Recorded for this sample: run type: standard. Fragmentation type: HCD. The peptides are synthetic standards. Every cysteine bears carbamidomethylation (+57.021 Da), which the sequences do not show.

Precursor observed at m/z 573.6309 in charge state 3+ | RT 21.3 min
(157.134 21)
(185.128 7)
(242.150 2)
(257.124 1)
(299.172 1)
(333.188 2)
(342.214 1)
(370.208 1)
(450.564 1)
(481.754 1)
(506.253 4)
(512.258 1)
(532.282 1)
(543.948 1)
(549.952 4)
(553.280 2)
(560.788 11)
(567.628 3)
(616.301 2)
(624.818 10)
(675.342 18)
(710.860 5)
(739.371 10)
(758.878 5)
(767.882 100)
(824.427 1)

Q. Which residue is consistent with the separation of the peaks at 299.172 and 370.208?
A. Subtraction gives 71.036, which matches the residue mass of alanine (A) (71.037).

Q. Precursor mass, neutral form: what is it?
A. (m/z − 1.00728) × 3 = 1717.871 Da.

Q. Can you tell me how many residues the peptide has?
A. A total of 18 residues.

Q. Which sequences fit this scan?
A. ALGGATQGTGTLSRDASR
Confidence: 99%

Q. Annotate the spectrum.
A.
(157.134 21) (a2)
(185.128 7) (b2)
(242.150 2) (b3)
(257.124 1) (none)
(299.172 1) (b4)
(333.188 2) (y3)
(342.214 1) (a5)
(370.208 1) (b5)
(450.564 1) (none)
(481.754 1) (y9(2+))
(506.253 4) (none)
(512.258 1) (y16(3+))
(532.282 1) (y10(2+))
(543.948 1) (none)
(549.952 4) (y17(3+))
(553.280 2) (none)
(560.788 11) (y11(2+))
(567.628 3) (precursor-18(3+))
(616.301 2) (y12-17(2+))
(624.818 10) (y12(2+))
(675.342 18) (y13(2+))
(710.860 5) (y14(2+))
(739.371 10) (y15(2+))
(758.878 5) (y16-18(2+))
(767.882 100) (y16(2+))
(824.427 1) (y17(2+))